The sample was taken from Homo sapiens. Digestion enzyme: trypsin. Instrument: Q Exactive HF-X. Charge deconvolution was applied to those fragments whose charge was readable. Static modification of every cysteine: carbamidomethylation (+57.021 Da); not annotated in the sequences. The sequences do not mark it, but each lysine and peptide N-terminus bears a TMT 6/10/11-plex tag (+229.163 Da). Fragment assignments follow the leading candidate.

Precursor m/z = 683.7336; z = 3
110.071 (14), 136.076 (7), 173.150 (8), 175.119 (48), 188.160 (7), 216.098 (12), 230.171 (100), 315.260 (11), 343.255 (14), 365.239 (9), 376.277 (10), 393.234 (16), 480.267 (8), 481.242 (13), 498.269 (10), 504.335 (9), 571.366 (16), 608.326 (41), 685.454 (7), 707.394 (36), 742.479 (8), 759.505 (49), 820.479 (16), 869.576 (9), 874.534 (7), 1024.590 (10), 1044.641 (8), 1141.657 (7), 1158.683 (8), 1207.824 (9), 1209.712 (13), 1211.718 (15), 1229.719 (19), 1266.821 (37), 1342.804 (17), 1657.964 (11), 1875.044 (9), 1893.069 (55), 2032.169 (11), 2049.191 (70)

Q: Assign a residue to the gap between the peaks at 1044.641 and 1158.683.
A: Measured gap 114.042 versus residue mass 114.043: a match to asparagine (N).

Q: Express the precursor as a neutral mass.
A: 2048.179 Da. Working: subtract the proton mass 1.00728 from the m/z, then multiply by 3.

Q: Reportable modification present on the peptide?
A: None.

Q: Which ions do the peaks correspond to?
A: 175.119 is y1 | 759.505 is y4 | 874.534 is y5 | 1044.641 is y7 | 1158.683 is y8 | 1229.719 is y9 | 1342.804 is y10 | 393.234 is b1 | 480.267 is b2 | 608.326 is b3 | 707.394 is b4 | 820.479 is b5 | 742.479 is y4-NH3 | 1141.657 is y8-NH3 | 1211.718 is y9-H2O | 365.239 is a1 | 2049.191 is precursor | 216.098 is int. SQ | 136.076 is imm Y | 230.171 is tag ion

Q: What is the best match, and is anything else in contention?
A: {"YSQVLANGLDNKLR": "99%"}

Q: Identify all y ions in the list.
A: y1, y4, y5, y7, y8, y9 and y10.

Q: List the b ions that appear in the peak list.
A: b1, b2, b3, b4 and b5.